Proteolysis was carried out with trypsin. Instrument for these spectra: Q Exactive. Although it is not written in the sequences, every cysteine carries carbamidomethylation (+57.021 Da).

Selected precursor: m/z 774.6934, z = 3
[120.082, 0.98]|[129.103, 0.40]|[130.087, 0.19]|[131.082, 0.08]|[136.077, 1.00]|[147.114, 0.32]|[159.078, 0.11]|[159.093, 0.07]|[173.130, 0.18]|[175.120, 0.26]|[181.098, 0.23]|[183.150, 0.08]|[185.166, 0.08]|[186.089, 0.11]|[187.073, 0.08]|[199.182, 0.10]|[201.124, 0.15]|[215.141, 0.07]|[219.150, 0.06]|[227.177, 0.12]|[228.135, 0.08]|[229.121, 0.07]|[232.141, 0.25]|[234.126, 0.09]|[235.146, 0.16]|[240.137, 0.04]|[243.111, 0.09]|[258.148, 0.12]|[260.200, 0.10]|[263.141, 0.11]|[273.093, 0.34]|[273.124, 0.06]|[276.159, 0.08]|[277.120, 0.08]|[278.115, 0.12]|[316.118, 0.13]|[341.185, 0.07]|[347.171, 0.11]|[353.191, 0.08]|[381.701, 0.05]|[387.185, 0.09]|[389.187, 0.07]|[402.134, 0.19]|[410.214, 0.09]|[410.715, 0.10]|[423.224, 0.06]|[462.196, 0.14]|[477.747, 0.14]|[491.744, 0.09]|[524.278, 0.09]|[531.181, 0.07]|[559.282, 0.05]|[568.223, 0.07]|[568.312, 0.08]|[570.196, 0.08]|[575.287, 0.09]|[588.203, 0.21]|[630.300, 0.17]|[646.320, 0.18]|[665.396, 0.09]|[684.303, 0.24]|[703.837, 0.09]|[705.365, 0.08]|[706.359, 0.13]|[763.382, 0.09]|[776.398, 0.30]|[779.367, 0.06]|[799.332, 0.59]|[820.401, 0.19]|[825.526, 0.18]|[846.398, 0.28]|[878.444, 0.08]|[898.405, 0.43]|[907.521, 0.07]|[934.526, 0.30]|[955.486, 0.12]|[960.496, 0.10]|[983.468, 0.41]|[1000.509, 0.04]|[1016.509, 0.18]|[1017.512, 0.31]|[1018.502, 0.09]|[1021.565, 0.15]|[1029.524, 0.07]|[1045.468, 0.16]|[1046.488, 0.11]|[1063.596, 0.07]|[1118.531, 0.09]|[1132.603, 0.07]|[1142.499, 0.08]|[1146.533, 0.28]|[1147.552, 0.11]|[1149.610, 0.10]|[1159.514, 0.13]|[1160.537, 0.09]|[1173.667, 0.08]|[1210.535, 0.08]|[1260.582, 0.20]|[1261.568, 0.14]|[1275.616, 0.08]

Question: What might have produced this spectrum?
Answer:
* QGSLSLHGGYYNFVDCTFEK, probability 0.99

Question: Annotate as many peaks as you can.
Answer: imm(F) (120.082) | y1-H2O+ (129.103) | y1-NH3+ (130.087) | imm(Y) (136.077) | y1+ (147.114) | internal-SL-CO (173.130) | b2+ (186.089) | internal-SL (201.124) | y2-H2O+ (258.148) | b3+ (273.124) | y2+ (276.159) | internal-FE (277.120) | internal-YN (278.115) | b7-H2O++ (353.191) | b8-H2O++ (381.701) | b9-H2O++ (410.214) | b9-H2O++ isotope (410.715) | y3+ (423.224) | b10-H2O++ (491.744) | y4+ (524.278) | b6-H2O+ (568.312) | b12-H2O++ (630.300) | y5+ (684.303) | b13-H2O++ (703.837) | b7-H2O+ (705.365) | b7-NH3+ (706.359) | b8-NH3+ (763.382) | y6+ (799.332) | b9-NH3+ (820.401) | y7+ (898.405) | b10-NH3+ (983.468) | b10+ (1000.509) | y8+ (1045.468) | y9-NH3+ (1142.499) | b11-NH3+ (1146.533) | y9+ (1159.514) | b12-NH3+ (1260.582)

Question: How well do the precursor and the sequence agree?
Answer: The theoretical m/z is 774.6880, which gives an error of +6.9 ppm.

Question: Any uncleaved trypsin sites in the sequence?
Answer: None present.

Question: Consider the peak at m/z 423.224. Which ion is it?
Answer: m/z 423.224 corresponds to y3+, i.e. the last 3 residues (FEK), charge 1+.

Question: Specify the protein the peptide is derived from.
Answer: Beta carbonic anhydrase 5, chloroplastic (BCA5, Q94CE3), residues 255 to 274; the same sequence is also encoded elsewhere (other genes: 1).